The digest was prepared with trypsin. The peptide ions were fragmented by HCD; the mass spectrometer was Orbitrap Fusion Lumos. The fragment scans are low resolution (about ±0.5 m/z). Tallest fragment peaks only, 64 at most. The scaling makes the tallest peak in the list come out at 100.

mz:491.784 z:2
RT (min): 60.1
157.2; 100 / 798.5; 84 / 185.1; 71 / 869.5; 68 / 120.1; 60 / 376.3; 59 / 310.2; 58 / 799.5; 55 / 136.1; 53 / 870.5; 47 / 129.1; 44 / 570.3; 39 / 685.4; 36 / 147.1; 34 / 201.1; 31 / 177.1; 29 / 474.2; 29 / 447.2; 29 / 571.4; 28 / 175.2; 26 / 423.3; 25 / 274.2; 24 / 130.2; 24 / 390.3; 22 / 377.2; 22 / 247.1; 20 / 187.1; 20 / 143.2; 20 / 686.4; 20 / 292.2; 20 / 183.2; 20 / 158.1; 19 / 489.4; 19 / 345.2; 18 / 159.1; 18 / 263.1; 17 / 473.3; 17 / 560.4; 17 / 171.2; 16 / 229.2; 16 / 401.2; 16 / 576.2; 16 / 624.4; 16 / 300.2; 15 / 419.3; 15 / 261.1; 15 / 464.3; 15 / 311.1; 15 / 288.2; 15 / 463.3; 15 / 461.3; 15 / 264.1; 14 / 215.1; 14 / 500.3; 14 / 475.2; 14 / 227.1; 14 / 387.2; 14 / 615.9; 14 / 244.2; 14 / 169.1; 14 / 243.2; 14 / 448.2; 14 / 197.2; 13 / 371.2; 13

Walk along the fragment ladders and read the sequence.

Precursor m/z 491.784 at 2+ works out to 981.553 Da neutral mass.

y series, C-terminal end first, starting from the mass of water plus a proton (19.018):
y1 147.1: +128.1 = K/Q
y2 310.2: +163.1 = Y
y3 423.3: +113.1 = L/I
y4 570.3: +147.0 = F
y5 685.4: +115.1 = D
y6 798.5: +113.1 = L/I
y7 869.5: +71.0 = A
Delta (MH+ - last y): 113.1 = L/I

b ions: N-terminus first, starting mass one proton (1.007):
b2 185.1: +184.1 = a mass that would fit A + L/I, or P + S
b? 560.4: +375.3 = an unresolved gap
The last b ion falls 404.2 short of MH+ minus water, which corresponds to an unresolved gap

LALDFLYK is the matched peptide, and its calculated mass is 981.554 Da. The steps do not tell L from I or K from Q, so the letters chosen there are not shown by the ladders.

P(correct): 99%
Annotated peaks: 157.2 is a2; 798.5 is y6; 185.1 is b2; 869.5 is y7; 120.1 is imm F; 310.2 is y2; 799.5 is y6 isotope; 136.1 is imm Y; 870.5 is y7 isotope; 129.1 is y1-H2O; 570.3 is y4; 685.4 is y5; 147.1 is y1; 423.3 is y3; 686.4 is y5 isotope; 292.2 is y2-H2O; 560.4 is b5